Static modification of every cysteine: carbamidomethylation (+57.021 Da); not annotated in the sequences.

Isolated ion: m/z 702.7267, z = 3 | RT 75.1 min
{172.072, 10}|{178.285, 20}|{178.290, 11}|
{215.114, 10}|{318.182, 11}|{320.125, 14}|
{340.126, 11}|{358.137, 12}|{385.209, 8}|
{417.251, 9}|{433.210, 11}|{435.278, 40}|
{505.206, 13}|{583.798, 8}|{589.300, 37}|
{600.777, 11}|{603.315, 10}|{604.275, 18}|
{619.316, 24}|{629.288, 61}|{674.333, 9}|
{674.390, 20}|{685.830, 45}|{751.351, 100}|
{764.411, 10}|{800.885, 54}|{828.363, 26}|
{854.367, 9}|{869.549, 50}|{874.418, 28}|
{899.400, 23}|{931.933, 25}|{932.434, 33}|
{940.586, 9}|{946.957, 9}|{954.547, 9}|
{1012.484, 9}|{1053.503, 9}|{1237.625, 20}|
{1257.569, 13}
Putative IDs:
- SRPYLFSN(deam)SLAPAIVAASIK (prob. 55%)
Neutral mass: 2105.158 Da
Peak labels: [(869.549, "y9"), (435.278, "y9++"), (940.586, "y10"), (764.411, "b6"), (1053.503, "b9"), (583.798, "b10++"), (1237.625, "b11"), (619.316, "b11++")]

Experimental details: Organism of origin: Escherichia coli. Recorded for this sample: fraction: peptide SEC fraction 8. Digest: trypsin. For these measurements the instrument was Orbitrap Fusion Lumos and fragmentation was done by HCD.